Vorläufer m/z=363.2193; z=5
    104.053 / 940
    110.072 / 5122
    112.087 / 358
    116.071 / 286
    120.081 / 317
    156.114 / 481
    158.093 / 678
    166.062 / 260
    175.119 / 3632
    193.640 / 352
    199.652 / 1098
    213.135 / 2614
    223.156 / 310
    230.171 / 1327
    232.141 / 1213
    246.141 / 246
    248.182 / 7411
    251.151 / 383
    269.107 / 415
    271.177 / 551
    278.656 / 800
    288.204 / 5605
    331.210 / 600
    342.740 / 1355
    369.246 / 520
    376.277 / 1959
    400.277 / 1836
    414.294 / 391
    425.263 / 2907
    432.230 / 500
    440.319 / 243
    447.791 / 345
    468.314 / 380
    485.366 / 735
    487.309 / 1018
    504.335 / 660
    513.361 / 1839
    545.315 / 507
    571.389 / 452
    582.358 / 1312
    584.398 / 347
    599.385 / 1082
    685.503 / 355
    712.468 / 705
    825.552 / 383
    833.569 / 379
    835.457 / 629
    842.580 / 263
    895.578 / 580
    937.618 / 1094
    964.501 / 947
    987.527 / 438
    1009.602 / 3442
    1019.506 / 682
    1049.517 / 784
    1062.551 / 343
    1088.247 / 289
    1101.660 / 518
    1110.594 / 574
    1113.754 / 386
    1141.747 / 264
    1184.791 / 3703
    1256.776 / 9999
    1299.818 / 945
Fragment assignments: Imm-H = 110.072, Imm-R-NH3 = 112.087, y1-NH3 = 158.093, y1 = 175.119, tag ion = 230.171, y2-NH3 = 271.177, y2 = 288.204, b2 = 414.294, a3 = 485.366, b3 = 513.361, b4 = 584.398
Ranking:
#1 [TMT6plex]-IAVAGAQHYLSAILR | very likely
Formula: C80[13C]4H139N22[15N]O21 | Error: -1.1 ppm | Protein's organism: Homo sapiens | Measured neutral mass: 1811.060 Da | Order not shown by the fragments: I1-A2, G5-I13

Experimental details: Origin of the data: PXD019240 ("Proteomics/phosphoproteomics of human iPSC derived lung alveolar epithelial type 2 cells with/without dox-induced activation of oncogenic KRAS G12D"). This sample is of Homo sapiens origin. The sample: strain: iPSC line with NKX2-1 GFP and SFTPC tdTomato reporters; material: iPSC-derived alveolar epithelial type 2 cells; genotype: doxycycline-inducible KRAS G12D in AAVS1; extract: whole proteome; tmt mix: doxycycline vs vehicle. enzyme=trypsin. Instrument for these spectra: Q Exactive HF-X. Where isotope peaks gave a fragment's charge, it was converted to its singly charged m/z.